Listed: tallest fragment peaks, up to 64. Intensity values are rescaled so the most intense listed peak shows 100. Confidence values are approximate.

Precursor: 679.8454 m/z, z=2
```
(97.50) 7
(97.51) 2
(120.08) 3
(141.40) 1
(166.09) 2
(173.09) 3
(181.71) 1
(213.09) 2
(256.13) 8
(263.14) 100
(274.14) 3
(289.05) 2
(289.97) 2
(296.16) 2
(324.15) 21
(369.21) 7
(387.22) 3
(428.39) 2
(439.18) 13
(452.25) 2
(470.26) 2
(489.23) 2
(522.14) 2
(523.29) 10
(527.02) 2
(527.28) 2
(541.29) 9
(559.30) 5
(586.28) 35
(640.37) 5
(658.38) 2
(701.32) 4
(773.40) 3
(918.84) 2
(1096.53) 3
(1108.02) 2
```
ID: TATITAVDPPEPF
ID confidence: secure
Competing matches: none
Mods: none
Calculated monoisotopic mass: 1357.6765 Da
Error: -0.2 ppm
Explained intensity: 86%
Bond coverage: 9 of 12
Residues the ladder does not order: T1-A2, T5-A6, P10-E11
Explained peaks:
```
(97.50) 7 <none>
(97.51) 2 <none>
(120.08) 3 <imm F>
(141.40) 1 <none>
(166.09) 2 <y1>
(173.09) 3 <b2>
(181.71) 1 <none>
(213.09) 2 <int DP>
(256.13) 8 <b3-H2O>
(263.14) 100 <y2>
(274.14) 3 <b3>
(289.05) 2 <none>
(289.97) 2 <none>
(296.16) 2 <none>
(324.15) 21 <int PPE>
(369.21) 7 <b4-H2O>
(387.22) 3 <b4>
(428.39) 2 <none>
(439.18) 13 <int DPPE>
(452.25) 2 <none>
(470.26) 2 <b5-H2O>
(489.23) 2 <y4>
(522.14) 2 <none>
(523.29) 10 <none>
(527.02) 2 <none>
(527.28) 2 <none>
(541.29) 9 <b6-H2O>
(559.30) 5 <b6>
(586.28) 35 <y5>
(640.37) 5 <b7-H2O>
(658.38) 2 <b7>
(701.32) 4 <y6>
(773.40) 3 <b8>
(918.84) 2 <none>
(1096.53) 3 <b11>
(1108.02) 2 <none>
```

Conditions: MS2 fragmentation method: HCD.